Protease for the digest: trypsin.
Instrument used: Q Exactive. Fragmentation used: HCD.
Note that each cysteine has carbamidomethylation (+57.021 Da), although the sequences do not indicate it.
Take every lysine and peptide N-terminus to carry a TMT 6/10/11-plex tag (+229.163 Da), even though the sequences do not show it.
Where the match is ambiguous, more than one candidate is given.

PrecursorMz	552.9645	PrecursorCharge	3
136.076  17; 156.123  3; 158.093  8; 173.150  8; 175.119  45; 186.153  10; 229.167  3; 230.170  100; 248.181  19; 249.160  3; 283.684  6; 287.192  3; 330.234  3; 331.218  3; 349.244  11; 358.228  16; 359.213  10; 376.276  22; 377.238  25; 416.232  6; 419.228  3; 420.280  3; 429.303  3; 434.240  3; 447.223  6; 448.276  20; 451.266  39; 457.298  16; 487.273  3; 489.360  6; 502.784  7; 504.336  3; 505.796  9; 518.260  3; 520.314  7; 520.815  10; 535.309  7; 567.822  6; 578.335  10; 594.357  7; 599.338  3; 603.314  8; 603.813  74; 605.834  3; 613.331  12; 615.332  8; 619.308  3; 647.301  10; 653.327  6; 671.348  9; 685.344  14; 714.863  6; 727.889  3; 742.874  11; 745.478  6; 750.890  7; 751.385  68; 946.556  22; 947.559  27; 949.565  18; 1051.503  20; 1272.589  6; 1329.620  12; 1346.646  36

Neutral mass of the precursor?
By the relation M = (m/z − 1.00728) × 3, M is 1655.872 Da.

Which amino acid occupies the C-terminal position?
R, that is, arginine.

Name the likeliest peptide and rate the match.
1. GCAEKSDYIR (prob. 0.99)

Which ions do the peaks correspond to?
136.08 (Imm-Y); 158.09 (y_1-NH3+); 175.12 (y_1+); 230.17 (whole tag); 287.19 (b_1+); 419.23 (a_2+); 434.24 (y_3-NH3+); 447.22 (b_2+); 451.27 (y_3+); 502.78 (b_5++); 505.80 (y_6++); 518.26 (b_3+); 603.81 (b_7++); 605.83 (y_8++); 619.31 (a_4+); 647.30 (b_4+); 653.33 (y_5+); 685.34 (b_8++)

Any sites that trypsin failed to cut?
The count is 1, after K5.

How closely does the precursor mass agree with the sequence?
With a calculated m/z of 552.9642, the error comes to +0.6 ppm.

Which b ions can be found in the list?
b1, b2, b3, b4, b5, b7 and b8.

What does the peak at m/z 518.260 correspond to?
The peak at m/z 518.260 is b_3+: the first 3 residues (GCA), charge 1+.